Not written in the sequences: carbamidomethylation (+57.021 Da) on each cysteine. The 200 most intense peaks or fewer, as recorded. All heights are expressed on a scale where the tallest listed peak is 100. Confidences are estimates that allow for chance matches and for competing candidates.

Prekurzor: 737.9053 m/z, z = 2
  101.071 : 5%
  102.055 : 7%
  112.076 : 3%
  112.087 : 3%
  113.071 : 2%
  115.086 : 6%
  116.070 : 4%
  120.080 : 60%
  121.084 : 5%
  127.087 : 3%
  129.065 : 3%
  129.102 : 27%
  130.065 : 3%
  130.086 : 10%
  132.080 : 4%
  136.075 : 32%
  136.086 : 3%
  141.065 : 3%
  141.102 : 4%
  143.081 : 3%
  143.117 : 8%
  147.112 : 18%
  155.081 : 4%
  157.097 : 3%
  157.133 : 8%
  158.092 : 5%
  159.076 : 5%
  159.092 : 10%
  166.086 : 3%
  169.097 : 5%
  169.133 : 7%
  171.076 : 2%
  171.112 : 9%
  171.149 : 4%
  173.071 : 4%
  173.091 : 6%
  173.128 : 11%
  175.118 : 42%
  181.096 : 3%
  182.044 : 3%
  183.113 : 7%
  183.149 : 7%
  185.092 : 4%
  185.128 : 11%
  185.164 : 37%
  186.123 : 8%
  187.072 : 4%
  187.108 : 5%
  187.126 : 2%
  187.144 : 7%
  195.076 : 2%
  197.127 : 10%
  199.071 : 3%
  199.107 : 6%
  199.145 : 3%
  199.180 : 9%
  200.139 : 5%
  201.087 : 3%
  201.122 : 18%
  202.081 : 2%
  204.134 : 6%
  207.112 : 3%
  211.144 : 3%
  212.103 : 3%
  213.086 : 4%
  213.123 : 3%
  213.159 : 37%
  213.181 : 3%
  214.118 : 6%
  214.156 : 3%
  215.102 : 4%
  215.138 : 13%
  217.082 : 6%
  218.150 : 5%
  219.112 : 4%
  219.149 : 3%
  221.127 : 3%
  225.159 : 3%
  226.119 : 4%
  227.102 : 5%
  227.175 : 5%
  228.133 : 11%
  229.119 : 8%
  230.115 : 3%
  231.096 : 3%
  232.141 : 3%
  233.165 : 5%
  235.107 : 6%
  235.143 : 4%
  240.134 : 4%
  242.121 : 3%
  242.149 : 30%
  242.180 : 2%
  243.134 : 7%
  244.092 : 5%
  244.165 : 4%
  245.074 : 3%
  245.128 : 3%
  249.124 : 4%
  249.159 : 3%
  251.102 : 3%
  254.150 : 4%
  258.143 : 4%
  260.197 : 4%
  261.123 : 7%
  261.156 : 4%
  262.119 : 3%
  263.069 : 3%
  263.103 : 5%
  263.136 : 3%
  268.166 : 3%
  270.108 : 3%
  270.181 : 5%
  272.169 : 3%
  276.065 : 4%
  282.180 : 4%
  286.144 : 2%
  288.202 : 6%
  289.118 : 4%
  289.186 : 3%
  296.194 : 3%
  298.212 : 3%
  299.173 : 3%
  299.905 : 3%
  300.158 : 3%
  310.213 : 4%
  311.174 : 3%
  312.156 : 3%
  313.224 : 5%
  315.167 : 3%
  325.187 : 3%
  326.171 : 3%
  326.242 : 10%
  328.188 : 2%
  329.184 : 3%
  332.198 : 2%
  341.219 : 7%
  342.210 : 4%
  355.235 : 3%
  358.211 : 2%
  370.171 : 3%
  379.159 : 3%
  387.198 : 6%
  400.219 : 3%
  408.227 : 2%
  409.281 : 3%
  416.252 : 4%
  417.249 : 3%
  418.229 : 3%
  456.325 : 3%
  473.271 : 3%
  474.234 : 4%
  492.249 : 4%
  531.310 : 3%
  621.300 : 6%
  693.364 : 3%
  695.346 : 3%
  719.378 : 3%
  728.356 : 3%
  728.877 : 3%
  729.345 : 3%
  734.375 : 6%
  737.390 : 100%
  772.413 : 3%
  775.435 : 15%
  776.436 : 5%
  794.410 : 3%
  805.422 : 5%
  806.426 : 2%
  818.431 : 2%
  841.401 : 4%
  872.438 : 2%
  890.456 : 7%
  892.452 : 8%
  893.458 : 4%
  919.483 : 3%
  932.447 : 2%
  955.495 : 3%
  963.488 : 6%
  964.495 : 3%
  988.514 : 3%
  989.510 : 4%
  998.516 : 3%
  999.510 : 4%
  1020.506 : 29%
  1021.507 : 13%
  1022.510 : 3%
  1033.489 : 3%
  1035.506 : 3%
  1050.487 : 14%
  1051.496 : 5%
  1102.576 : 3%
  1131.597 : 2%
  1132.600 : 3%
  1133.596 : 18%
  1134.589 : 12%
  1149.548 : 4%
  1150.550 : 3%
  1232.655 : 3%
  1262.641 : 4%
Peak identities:
- 147.112: y1
- 218.150: y2
- 289.186: y3
- 418.229: y4
- 531.310: y5
- 775.435: y7
- 890.456: y8
- 1050.487: y9
- 1149.548: y10
- 1262.641: y11
- 213.159: b2
- 326.242: b3
- 129.102: y1-H2O
- 130.086: y1-NH3
- 200.139: y2-H2O
- 201.122: y2-NH3
- 400.219: y4-H2O
- 185.164: a2
- 358.211: internal-PFI
- 102.055: imm. E
- 120.080: imm. F
- 121.084: imm. F+i
- 776.436: y7+i
- 1051.496: y9+i
- 1150.550: y10+i
Putative IDs:
1. LVLVCDPFIEAAK: firm
Modified residues: only the fixed ones; Molecular formula: C68H111N15O19S; Calculated mass: 1473.7901 Da; Precursor mass error: +4.0 ppm; Share of listed intensity explained: 24%; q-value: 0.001; Measured neutral mass: 1473.796 Da

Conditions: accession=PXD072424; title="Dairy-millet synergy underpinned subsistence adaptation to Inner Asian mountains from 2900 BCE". Experimental condition: organism: Homo sapiens; material: dental calculus; extract: EDTA demineralization, FASP tryptic digest. The digestion used trypsin. The instrument used was Q Exactive HF.